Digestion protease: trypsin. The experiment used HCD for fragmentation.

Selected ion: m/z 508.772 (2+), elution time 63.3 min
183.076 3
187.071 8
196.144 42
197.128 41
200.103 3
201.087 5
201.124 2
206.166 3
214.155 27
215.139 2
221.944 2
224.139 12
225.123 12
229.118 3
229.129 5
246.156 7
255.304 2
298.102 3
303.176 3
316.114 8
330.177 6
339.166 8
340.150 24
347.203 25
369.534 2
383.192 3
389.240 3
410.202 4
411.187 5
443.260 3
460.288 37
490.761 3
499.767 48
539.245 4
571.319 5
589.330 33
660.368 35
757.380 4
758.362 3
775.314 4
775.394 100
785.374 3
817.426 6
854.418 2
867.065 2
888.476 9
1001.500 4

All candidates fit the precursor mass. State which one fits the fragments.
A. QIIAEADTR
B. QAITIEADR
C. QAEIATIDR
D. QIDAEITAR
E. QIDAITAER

(D)

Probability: 99%
Marked peaks:
  183.076 internal AE-H2O
  187.071 internal DA
  197.128 internal IT-H2O
  201.087 internal AE
  201.124 internal ID-CO
  214.155 a2
  215.139 internal IT
  224.139 b2-H2O
  225.123 b2-NH3
  229.118 internal ID
  229.129 y2-NH3
  246.156 y2
  298.102 internal DAE-H2O
  316.114 internal DAE
  330.177 y3-NH3
  339.166 b3-H2O
  340.150 b3-NH3
  347.203 y3
  410.202 b4-H2O
  411.187 b4-NH3
  443.260 y4-NH3
  460.288 y4
  499.767 p-H2O 2+
  539.245 b5-H2O
  571.319 y5-H2O
  589.330 y5
  660.368 y6
  757.380 y7-H2O
  758.362 y7-NH3
  775.394 y7
  888.476 y8